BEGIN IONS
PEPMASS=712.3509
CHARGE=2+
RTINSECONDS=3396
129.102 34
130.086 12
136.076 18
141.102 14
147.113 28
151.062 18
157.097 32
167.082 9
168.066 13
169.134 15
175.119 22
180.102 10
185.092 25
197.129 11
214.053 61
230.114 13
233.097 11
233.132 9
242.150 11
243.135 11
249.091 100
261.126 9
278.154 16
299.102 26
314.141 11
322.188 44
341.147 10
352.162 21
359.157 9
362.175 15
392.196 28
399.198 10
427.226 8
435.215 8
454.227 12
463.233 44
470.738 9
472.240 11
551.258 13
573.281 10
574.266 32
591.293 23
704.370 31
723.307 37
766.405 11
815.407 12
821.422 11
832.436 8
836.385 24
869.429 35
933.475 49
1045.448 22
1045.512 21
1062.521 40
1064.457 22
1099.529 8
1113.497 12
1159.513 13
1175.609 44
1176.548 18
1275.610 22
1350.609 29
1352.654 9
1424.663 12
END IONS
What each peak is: [(147.113, "y1 +K"), (278.154, "y2 +M"), (392.196, "y3 +N"), (463.233, "y4 +A"), (591.293, "y5 +Q"), (704.370, "y6 +I"), (832.436, "y7 +Q"), (933.475, "y8 +T"), (1062.521, "y9 +E"), (1175.609, "y10 +I"), (249.091, "b2 +TM(ox)"), (362.175, "b3 +I"), (129.102, "y1-18"), (130.086, "y1-17"), (261.126, "y2-17"), (574.266, "y5-17"), (1045.512, "y9-17"), (185.092, "b2-64"), (815.407, "b7-18"), (341.147, "internal ETQ-18"), (359.157, "internal ETQ"), (472.240, "internal IETQ")]
Call: TM(ox)IETQIQANMK, probability 0.99
Formula: C58H102N16O21S2; Calculated mass: 1422.6847 Da; Mass error: +1.8 ppm; Share of listed intensity explained: 45%; Cleavages seen: 10 of 11; From protein: Major facilitator superfamily (MFS) profile domain-containing protein (g.13609, A0A1B6ETL8); Residues whose order the peaks leave open: T1-M2

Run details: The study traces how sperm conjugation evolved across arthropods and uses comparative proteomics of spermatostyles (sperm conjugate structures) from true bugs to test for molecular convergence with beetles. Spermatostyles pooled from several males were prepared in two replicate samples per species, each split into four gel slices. The sample: organism: Cuerna striata; material: spermatostyles (pooled from several males); extract: SDS-PAGE gel slice, in-gel tryptic digest; fraction: gel slice 3. Digestion: trypsin. Mass spectrometer: Orbitrap Fusion Lumos.